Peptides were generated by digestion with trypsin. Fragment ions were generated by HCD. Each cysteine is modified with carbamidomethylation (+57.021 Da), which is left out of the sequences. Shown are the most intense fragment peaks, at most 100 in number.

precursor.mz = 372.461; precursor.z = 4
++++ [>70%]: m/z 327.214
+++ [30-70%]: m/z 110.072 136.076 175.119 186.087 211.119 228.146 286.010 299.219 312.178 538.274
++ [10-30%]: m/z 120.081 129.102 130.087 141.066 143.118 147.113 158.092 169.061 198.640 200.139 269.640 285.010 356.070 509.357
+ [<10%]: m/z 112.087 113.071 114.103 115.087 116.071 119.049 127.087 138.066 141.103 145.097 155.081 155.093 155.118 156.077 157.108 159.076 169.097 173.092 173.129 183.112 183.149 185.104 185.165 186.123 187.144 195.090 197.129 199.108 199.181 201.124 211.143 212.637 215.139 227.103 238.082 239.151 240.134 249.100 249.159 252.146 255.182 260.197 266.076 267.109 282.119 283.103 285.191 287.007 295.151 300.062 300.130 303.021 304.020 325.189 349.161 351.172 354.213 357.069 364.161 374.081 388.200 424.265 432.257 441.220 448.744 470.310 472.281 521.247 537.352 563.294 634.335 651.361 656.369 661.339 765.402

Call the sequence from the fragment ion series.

The neutral mass of the precursor (m/z 372.461, 4+) is 1485.815 Da.

y ions read from the C-terminal end; the starting point is water plus a proton (19.018):
y1 175.119: +156.101 = R
y2 312.178: +137.059 = H
y3 441.220: +129.042 = E
y4 538.274: +97.054 = P
y5 651.361: +113.087 = L/I
y6 765.402: +114.041 = N
Beyond the last y ion, up to the whole peptide (MH+): 721.42 = an unresolved gap

b series (read from the N-terminus; start 1.007, a proton):
b2 228.146: +227.139 = possibly A + R, or L/I + N, or Q + V (order not shown)
b3 327.214: +99.068 = V
b4 424.265: +97.051 = P
b5 537.352: +113.087 = L/I

From b 537.352, y 765.402 and the neutral mass: 185.08 = possibly A + N, or G + Q (order not shown)

Partial sequence: [227.139]VPL[185.08]NLPEHR. L = Leu or Ile.

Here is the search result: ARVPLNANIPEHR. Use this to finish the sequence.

AR accounts for the 227.139 gap (calc. 227.138).
NA accounts for the 185.08 gap (calc. 185.080).
Total: 1485.816 Da calculated, 1485.815 Da from the precursor.

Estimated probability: 0.99
Assignments: 327.214 is b3, 538.274 is y4, 228.146 is b2, 175.119 is y1, 211.119 is b2-NH3, 312.178 is y2, 110.072 is immonium H, 186.087 is NA internal, 299.219 is a3, 158.092 is y1-NH3, 269.640 is y4^2, 509.357 is a5, 537.352 is b5, 441.220 is y3, 112.087 is immonium R-NH3, 295.151 is y2-NH3, 300.130 is NAN internal, 651.361 is y5, 183.149 is PL-CO internal, 765.402 is y6, 521.247 is y4-NH3, 197.129 is VP internal, 157.108 is y1-H2O, 634.335 is y5-NH3, 212.637 is b4^2, 249.100 is EH-H2O internal, 199.108 is PE-CO internal, 325.189 is PLN internal, 227.103 is PE internal, 364.161 is PEH internal, 211.143 is PL internal, 267.109 is EH internal, 424.265 is b4